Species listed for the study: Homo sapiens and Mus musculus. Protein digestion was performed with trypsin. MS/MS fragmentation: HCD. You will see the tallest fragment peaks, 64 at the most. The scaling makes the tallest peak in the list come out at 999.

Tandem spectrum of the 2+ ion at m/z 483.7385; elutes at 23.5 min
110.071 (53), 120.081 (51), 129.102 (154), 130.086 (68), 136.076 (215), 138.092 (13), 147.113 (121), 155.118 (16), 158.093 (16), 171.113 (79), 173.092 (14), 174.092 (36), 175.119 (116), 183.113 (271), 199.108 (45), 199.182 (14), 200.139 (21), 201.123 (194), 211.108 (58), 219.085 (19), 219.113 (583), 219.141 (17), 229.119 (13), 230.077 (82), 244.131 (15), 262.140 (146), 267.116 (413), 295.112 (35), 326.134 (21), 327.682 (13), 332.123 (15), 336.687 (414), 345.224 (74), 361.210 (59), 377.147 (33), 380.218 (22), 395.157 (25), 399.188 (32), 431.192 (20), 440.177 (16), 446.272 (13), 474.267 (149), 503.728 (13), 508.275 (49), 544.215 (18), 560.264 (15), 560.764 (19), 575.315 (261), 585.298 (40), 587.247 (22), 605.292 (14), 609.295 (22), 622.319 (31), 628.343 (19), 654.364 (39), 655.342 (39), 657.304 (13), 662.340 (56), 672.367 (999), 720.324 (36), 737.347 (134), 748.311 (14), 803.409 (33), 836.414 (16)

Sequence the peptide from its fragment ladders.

Since the precursor at m/z 483.7385 has charge 2+, its neutral mass is 965.462 Da.

y series (read from the C-terminus; start 19.018, water plus a proton):
y1 175.119: +156.101 = R
y3 345.224: +170.105 = a gap (could be A + V, or G + L/I, in either order)
y4 474.267: +129.043 = E
y5 575.315: +101.048 = T
y6 672.367: +97.052 = P
y7 803.409: +131.042 = M
The gap from the last y ion to the whole peptide (MH+) is 163.06, which corresponds to Y

The steps fix YMPTE[170.105]R, where a mass stands for residues that they leave open.

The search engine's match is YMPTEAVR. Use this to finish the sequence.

170.105: AV, 170.106 by calculation
Its calculated mass is 965.464 Da, and the precursor gives 965.462.

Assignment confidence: confident
Assignments:
imm Y: 136.08
y1-17: 158.09
AV internal: 171.11
y1: 175.12
PT internal: 199.11
a2: 267.12
b2: 295.11
y6-18^2+: 327.68
y6^2+: 336.69
y3: 345.22
PTEA internal: 399.19
y4: 474.27
y5: 575.32
y6-17: 655.34
y6: 672.37
y7: 803.41